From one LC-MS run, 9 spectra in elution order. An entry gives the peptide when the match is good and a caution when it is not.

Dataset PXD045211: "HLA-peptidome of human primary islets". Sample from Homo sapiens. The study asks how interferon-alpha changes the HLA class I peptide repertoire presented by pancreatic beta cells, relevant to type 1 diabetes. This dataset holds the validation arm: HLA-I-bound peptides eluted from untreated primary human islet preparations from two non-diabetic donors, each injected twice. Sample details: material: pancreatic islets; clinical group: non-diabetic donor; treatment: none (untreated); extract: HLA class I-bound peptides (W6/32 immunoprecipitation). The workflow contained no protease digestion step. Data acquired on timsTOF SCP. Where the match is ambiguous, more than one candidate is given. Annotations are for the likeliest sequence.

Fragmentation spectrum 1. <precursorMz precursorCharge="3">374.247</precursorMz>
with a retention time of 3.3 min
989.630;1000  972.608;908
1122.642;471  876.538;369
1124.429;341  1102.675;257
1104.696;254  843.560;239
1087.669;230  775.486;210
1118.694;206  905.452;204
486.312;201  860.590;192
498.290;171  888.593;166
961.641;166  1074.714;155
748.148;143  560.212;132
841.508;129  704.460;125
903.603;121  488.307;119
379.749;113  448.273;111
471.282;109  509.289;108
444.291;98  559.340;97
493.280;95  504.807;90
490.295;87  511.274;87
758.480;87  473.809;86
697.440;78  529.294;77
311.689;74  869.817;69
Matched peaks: 448.273 = b3, 704.460 = b5, 775.486 = b6, 888.593 = b7, 989.630 = b8, 488.307 = y8-NH3++, 559.340 = b4-NH3, 758.480 = b6-NH3, 379.749 = b6-NH3++, 972.608 = b8-NH3, 486.312 = b8-H2O++, 860.590 = a7, 961.641 = a8
Possible peptides:
* KRYKKAITL 65%

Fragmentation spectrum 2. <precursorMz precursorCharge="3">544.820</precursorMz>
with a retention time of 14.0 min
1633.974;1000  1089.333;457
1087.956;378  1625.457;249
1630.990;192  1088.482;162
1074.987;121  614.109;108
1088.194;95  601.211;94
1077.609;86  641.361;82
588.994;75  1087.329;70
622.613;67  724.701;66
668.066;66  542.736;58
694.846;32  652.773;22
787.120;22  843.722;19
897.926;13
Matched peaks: -
Possible peptides: none found

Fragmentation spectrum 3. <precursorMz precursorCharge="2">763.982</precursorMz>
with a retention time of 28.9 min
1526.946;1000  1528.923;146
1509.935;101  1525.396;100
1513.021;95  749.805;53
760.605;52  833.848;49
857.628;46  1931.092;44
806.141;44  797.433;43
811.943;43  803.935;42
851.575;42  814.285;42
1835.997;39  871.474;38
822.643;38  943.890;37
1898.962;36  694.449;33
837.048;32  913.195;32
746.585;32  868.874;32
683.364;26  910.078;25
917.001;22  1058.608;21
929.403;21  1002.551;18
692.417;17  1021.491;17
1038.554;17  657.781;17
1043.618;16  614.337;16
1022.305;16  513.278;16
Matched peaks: -
Possible peptides: no reliable match

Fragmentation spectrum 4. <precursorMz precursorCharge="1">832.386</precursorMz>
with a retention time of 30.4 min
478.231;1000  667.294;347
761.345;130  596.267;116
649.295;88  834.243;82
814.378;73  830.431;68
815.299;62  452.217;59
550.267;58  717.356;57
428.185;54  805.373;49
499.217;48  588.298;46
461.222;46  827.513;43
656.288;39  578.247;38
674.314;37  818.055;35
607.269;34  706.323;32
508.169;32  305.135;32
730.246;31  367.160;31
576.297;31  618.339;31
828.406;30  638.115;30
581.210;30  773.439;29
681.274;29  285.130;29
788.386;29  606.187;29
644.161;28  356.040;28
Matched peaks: 478.231 = y5, 607.269 = y6, 761.345 = y8, 452.217 = b5, 596.267 = b7, 667.294 = b8, 578.247 = b7-H2O, 649.295 = b8-H2O, 814.378 = p-H2O
Possible peptides:
* APGEPGSAF 95%

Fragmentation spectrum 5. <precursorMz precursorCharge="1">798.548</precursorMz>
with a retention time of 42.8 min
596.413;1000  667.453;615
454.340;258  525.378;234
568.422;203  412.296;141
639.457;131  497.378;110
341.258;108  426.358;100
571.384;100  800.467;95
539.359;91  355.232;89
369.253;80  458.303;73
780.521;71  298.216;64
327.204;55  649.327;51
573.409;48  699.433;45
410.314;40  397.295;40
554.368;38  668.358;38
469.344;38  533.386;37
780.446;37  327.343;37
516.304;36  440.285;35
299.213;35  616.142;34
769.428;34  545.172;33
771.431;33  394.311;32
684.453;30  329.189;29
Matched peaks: 458.303 = y5, 571.384 = y6, 341.258 = b3, 454.340 = b4, 525.378 = b5, 596.413 = b6, 667.453 = b7, 327.204 = y4-H2O, 497.378 = a5, 568.422 = a6, 639.457 = a7, 298.216 = int(LLA), 369.253 = int(LLAA)
Possible peptides:
* KVLLAAAL 98%

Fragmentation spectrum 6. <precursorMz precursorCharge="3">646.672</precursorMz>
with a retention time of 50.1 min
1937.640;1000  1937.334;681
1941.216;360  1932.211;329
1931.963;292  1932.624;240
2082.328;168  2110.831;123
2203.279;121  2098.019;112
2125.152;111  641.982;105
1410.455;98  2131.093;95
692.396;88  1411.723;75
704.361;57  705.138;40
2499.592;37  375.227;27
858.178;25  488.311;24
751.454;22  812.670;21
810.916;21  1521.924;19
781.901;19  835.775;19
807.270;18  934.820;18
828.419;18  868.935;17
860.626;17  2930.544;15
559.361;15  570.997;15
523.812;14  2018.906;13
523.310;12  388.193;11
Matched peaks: -
Possible peptides: unidentified

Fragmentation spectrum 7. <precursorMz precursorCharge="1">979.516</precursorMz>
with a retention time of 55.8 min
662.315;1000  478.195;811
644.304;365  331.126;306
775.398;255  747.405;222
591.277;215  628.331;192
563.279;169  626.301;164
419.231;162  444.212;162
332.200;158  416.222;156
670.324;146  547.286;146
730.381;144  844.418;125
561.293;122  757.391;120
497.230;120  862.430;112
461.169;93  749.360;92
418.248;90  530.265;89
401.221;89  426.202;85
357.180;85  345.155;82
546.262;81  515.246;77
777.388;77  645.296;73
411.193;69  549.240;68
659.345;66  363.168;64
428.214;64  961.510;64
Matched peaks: 561.293 = y5, 332.200 = b3, 419.231 = b4, 547.286 = b5, 662.315 = b6, 775.398 = b7, 862.430 = b8, 777.388 = y7-H2O, 401.221 = b4-H2O, 530.265 = b5-NH3, 644.304 = b6-H2O, 645.296 = b6-NH3, 757.391 = b7-H2O, 844.418 = b8-H2O, 747.405 = a7, 961.510 = p-H2O, 331.126 = int(SQD), 345.155 = int(FSQ-H2O), 357.180 = int(QDI), 363.168 = int(FSQ), 444.212 = int(SQDI), 478.195 = int(FSQD)
Possible peptides:
* ALFSQDISV 75%
* ALFSGDALSV 15%
The fragments do not clearly separate these candidates.

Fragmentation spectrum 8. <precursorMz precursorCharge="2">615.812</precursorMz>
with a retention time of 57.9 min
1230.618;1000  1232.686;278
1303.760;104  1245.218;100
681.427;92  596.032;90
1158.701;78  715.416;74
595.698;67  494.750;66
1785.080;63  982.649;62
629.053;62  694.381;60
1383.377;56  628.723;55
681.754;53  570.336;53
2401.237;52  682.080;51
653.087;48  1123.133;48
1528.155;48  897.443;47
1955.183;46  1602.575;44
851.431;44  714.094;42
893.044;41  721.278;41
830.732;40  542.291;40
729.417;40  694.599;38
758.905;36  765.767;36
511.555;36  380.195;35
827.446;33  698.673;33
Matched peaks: -
Possible peptides: unknown

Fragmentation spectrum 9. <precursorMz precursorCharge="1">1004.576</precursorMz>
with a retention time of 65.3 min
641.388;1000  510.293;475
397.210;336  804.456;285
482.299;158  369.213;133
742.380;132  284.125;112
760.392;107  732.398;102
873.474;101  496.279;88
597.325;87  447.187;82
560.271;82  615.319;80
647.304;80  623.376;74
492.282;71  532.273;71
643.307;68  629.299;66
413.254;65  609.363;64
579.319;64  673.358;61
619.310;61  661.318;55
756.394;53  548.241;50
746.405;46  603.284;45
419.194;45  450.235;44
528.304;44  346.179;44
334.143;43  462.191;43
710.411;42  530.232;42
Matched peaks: 641.388 = y6, 804.456 = y7, 647.304 = b6, 760.392 = b7, 873.474 = b8, 623.376 = y6-H2O, 629.299 = b6-H2O, 742.380 = b7-H2O, 619.310 = a6, 732.398 = a7, 284.125 = int(PGE), 397.210 = int(PGEL), 419.194 = int(TYPG), 447.187 = int(YPGE), 510.293 = int(PGELL)
Possible peptides:
* VTYPGELLL 95%